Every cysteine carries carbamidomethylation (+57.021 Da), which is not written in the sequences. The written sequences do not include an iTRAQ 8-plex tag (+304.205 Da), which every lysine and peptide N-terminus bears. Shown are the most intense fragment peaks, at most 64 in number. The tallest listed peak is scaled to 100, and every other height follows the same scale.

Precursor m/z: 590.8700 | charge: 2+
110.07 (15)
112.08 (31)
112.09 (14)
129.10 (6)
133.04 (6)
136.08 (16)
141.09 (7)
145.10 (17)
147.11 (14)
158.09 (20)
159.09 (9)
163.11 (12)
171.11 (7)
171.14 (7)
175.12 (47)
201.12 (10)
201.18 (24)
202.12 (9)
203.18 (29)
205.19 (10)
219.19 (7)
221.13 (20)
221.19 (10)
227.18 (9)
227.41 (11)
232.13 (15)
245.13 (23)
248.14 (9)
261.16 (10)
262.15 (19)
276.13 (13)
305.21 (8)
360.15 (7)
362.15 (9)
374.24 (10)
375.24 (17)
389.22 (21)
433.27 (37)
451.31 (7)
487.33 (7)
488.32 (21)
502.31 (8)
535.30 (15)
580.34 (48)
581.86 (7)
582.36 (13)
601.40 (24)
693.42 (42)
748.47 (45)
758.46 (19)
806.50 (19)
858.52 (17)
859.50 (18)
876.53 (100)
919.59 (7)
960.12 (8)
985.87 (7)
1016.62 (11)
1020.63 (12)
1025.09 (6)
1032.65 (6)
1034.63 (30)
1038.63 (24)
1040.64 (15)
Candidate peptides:
1. QFLLLSR	high, 99%
PTMs: only the fixed ones | Calculated mass: 1179.7282 Da | Error: -2.4 ppm | Share of listed intensity explained: 38% | Backbone bonds with an ion: 6 of 6 | Order not shown by the fragments: none
Annotated peaks:
112.09	immonium R-NH3
158.09	y1-NH3
175.12	y1
245.13	y2-NH3
262.15	y2
374.24	int FLL
375.24	y3
433.27	b1
487.33	int FLLL
488.32	y4
580.34	b2
581.86	prec-H2O²⁺
582.36	prec-NH3²⁺
601.40	y5
693.42	b3
748.47	y6
806.50	b4
919.59	b5

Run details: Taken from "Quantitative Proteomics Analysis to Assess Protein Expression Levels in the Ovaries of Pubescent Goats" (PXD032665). The specimen is from Capra hircus. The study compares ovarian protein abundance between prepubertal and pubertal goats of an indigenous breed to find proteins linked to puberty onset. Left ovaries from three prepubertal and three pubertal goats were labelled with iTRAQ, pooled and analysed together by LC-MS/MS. Experimental condition: strain: Anhui white goat; material: ovary; itraq mix: prepubertal and pubertal ovaries. The enzyme used for digestion was trypsin. The instrument was Q Exactive HF.